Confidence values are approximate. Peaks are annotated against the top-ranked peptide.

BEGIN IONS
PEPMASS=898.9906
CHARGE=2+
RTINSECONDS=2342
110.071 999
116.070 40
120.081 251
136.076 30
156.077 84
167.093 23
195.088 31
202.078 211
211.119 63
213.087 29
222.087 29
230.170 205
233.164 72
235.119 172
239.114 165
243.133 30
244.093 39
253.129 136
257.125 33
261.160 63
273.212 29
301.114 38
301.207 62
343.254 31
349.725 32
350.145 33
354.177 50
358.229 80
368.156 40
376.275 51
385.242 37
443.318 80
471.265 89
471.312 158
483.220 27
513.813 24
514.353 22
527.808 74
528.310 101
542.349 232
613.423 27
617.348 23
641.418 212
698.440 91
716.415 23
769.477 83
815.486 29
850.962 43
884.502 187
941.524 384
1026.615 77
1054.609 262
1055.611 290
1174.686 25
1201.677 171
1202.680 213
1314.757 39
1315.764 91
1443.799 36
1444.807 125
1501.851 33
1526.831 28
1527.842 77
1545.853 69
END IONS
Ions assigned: 116.070 -> y1 +P | 253.129 -> y2 +H | 354.177 -> y3 +T | 483.220 -> y4 +E | 301.207 -> b1 +(+229.16)-A | 358.229 -> b2 +G | 471.312 -> b3 +I | 542.349 -> b4 +A | 641.418 -> b5 +V | 698.440 -> b6 +G | 769.477 -> b7 +A | 884.502 -> b8 +D | 941.524 -> b9 +G | 1054.609 -> b10 +L | 1201.677 -> b11 +F | 1314.757 -> b12 +I | 1443.799 -> b13 +E | 235.119 -> y2-H2O | 1526.831 -> b14-H2O | 273.212 -> a1 | 443.318 -> a3 | 514.353 -> a4 | 613.423 -> a5 | 1026.615 -> a10 | 211.119 -> int TH-CO | 233.164 -> int LF-CO | 239.114 -> int TH | 243.133 -> int IE | 244.093 -> int GAD | 261.160 -> int LF | 301.114 -> int GADG | 350.145 -> int ETH-H2O | 368.156 -> int ETH | 110.071 -> Imm-H | 120.081 -> Imm-F | 230.170 -> whole tag | 1055.611 -> b10 M+1 | 1202.680 -> b11 M+1
Likeliest peptide: (+229.16)-AGIAVGADGLFIETHP [tentative, 50%]; else (+229.16)-AGIAVGADGIFIETHP [tentative, 50%]
I/L variants: identical fragment masses.
Measured neutral mass: 1795.967 Da

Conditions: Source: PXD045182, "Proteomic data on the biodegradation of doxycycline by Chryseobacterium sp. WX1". Origin (species): Chryseobacterium sp. P567. Recorded for this sample: strain: WX1; material: cells; time: 24 h; medium: doxycycline degradation medium. Proteins were cut into peptides with trypsin. The fragmentation method was HCD, and the measurements were made on Orbitrap Exploris 480.